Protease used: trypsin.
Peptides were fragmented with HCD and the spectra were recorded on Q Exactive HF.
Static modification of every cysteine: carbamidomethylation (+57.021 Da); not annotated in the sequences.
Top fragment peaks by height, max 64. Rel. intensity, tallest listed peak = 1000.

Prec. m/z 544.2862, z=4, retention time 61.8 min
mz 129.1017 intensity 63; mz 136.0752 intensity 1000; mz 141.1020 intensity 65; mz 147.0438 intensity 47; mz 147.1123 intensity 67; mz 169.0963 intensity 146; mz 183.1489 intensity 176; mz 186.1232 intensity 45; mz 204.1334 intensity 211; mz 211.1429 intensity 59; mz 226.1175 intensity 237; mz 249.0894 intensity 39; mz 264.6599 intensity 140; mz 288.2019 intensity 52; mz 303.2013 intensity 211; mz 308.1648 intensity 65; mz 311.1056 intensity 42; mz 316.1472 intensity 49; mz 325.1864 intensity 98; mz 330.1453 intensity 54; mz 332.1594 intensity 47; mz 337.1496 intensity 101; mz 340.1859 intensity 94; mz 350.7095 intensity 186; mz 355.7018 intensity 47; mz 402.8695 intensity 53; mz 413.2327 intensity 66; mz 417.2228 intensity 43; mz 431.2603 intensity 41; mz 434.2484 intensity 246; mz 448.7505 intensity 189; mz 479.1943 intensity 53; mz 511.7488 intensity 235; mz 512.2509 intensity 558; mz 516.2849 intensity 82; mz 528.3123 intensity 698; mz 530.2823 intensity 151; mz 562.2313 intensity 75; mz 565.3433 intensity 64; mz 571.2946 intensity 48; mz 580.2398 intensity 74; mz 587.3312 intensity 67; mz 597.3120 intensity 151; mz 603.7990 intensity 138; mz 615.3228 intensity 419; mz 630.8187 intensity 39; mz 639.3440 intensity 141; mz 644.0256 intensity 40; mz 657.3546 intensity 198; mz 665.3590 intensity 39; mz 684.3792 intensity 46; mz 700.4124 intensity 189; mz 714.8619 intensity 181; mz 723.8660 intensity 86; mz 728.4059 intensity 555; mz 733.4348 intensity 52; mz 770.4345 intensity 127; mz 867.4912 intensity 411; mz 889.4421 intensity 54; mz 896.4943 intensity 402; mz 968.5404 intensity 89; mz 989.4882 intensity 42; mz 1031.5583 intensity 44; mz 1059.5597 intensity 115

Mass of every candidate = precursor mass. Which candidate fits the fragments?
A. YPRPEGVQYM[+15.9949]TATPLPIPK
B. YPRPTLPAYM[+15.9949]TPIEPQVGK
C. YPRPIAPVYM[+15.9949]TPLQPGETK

YPRPTLPAYM[+15.9949]TPIEPQVGK (B). b and y ions matched in the spectrum: 2 for A, 22 for B and 2 for C.

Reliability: very strong
Fragment ions: y1-H2O at 129.1017; imm Y at 136.0752; int(PA-CO) at 141.1020; y1 at 147.1123; int(PA) at 169.0963; int(LP-CO) at 183.1489; y2-H2O at 186.1232; y2 at 204.1334; int(LP) at 211.1429; int(PQ) at 226.1175; int(M[+15.9949]T) at 249.0894; y5++ at 264.6599; y3 at 303.2013; b5++ at 308.1648; int(YM[+15.9949]) at 311.1056; int(PQV) at 325.1864; int(PAY) at 332.1594; int(PIE) at 340.1859; b6-H2O++ at 355.7018; b7++ at 413.2327; b3 at 417.2228; y4 at 431.2603; y8++ at 434.2484; b8++ at 448.7505; int(PAYM[+15.9949]) at 479.1943; y5 at 528.3123; b9++ at 530.2823; int(PRPTL) at 565.3433; int(PAYM[+15.9949]T) at 580.2398; a5 at 587.3312; b5-H2O at 597.3120; b10++ at 603.7990; b5 at 615.3228; y11-H2O++ at 630.8187; y6-H2O at 639.3440; y6 at 657.3546; a6 at 700.4124; y13-H2O++ at 714.8619; y13++ at 723.8660; b6 at 728.4059; y7 at 770.4345; y8 at 867.4912; b8 at 896.4943; y9 at 968.5404; a9 at 1031.5583; b9 at 1059.5597